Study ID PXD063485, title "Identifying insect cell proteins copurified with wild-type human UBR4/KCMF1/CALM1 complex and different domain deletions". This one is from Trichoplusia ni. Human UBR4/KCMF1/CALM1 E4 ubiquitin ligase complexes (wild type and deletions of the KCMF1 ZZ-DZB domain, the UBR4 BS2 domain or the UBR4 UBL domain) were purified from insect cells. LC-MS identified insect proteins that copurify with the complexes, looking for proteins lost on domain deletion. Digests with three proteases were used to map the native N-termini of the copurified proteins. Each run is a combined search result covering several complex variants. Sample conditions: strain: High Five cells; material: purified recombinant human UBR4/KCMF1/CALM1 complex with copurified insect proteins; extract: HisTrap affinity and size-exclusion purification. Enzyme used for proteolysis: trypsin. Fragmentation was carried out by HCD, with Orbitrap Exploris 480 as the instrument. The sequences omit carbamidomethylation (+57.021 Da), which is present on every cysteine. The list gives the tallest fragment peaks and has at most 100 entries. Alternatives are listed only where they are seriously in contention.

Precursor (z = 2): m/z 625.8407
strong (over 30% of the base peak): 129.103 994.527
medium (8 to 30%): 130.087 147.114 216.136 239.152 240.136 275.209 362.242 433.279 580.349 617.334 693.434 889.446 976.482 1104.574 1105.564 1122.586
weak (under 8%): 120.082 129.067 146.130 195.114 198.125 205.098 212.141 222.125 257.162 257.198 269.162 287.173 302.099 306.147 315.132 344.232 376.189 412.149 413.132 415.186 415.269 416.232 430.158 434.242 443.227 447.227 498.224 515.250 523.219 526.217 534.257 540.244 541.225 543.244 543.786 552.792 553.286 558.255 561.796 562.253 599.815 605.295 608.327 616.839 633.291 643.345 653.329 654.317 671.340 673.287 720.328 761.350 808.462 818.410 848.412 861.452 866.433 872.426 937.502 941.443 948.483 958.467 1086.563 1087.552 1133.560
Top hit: KQGEDIFASKK (99%)
PTMs: none; Calculated mass: 1249.6667 Da; Precursor mass error: +0.2 ppm; From protein: Large ribosomal subunit protein eL6 (LOC113503104, A0A7E5WJ27); Position in protein: 208-218; Residues the ladder does not order: none
Fragment assignments: 129.103: y_1-H2O, 994.527: y_9, 1105.564: y_10-NH3, 1122.586: y_10, 147.114: y_1, 216.136: internal SK, 617.334: p-NH3^2, 1104.574: b_10, 580.349: y_5, 240.136: b_2-NH3, 976.482: b_9, 362.242: y_3, 130.087: y_1-NH3, 275.209: y_2, 693.434: y_6, 239.152: b_2-H2O, 433.279: y_4, 889.446: b_8, 553.286: y_10-NH3^2, 552.792: b_10^2, 558.255: b_5, 257.162: b_2, 808.462: y_7, 671.340: b_6, 818.410: b_7, 616.839: p-H2O^2, 561.796: y_10^2, 120.082: F immonium, 958.467: b_9-H2O, 198.125: internal SK-H2O, 937.502: y_8, 430.158: internal QGED, 287.173: internal ASK, 1087.552: b_10-NH3, 415.186: internal GEDI, 257.198: y_2-H2O, 872.426: b_8-NH3, 443.227: b_4, 302.099: internal GED, 541.225: b_5-NH3, 269.162: internal ASK-H2O, 434.242: internal FASK, 861.452: a_8, 315.132: internal QGE, 543.786: b_10-H2O^2, 415.269: y_4-H2O, 948.483: a_9, 654.317: b_6-NH3, 540.244: b_5-H2O, 447.227: internal DIFA, 643.345: a_6, 306.147: internal FAS, 344.232: y_3-H2O, 1086.563: b_10-H2O, 376.189: internal DIF, 653.329: b_6-H2O